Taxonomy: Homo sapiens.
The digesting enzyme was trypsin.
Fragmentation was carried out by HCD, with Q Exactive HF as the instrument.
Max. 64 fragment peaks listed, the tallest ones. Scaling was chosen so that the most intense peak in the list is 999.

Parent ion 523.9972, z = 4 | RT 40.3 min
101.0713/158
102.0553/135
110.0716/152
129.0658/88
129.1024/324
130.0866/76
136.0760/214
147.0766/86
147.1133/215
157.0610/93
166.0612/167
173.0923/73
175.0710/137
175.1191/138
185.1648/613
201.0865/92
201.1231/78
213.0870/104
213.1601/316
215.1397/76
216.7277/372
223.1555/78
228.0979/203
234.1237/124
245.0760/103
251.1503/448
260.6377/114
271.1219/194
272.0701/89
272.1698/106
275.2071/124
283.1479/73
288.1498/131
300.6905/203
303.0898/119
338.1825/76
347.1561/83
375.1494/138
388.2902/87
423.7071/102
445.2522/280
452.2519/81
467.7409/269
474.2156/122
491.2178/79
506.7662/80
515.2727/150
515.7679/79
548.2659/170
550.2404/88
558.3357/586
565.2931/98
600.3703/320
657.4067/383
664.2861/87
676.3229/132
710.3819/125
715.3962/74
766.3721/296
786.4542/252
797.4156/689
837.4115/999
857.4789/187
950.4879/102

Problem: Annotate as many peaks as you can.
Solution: 147.1133 -> y1 +K, 275.2071 -> y2 +K, 388.2902 -> y3 +I, 600.3703 -> y5 +PD, 300.6905 -> y5++, 715.3962 -> y6 +D, 288.1498 -> b2 +MR, 548.2659 -> b4 +PY, 676.3229 -> b5 +Q, 129.1024 -> y1-H2O, 130.0866 -> y1-NH3, 271.1219 -> b2-NH3, 101.0713 -> immonium Q, 102.0553 -> immonium E, 136.0760 -> immonium Y

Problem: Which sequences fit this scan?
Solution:
1) MRPYQSNQEDEDPDIKK [0.99]